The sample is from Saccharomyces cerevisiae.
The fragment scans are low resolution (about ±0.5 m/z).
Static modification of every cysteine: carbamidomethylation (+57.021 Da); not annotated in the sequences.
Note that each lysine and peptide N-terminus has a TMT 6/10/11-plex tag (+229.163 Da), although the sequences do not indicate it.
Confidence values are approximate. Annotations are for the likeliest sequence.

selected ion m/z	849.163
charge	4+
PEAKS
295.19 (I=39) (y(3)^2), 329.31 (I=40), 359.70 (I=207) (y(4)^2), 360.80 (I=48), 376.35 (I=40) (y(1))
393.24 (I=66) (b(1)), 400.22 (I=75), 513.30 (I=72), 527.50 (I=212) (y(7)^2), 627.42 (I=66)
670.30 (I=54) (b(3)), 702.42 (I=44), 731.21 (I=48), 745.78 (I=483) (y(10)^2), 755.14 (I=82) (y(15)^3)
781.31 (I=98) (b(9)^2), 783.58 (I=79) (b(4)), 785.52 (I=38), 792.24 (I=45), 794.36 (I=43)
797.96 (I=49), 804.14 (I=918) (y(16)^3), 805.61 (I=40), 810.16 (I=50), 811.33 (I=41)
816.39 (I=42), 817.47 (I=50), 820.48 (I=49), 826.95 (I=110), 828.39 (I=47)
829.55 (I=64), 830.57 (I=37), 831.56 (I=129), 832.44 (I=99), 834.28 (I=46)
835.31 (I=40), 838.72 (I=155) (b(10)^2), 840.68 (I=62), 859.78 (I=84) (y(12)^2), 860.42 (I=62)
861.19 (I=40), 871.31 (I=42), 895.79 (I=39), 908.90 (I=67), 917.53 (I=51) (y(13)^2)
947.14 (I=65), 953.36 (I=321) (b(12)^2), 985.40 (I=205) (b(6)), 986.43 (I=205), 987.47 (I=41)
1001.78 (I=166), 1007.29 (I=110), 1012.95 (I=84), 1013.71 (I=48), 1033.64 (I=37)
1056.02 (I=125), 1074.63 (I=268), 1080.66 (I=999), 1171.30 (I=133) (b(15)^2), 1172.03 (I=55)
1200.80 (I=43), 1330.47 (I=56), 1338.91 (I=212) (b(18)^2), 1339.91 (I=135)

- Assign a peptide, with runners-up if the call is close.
  YYNISDFAKDNDCFEGYDEGRK (confident, 99%)

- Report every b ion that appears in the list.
  b1, b3, b4, b6, b9, b10, b12, b15 and b18.

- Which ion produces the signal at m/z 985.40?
  m/z 985.40 = b(6); the first 6 residues (YYNISD), charge 1+.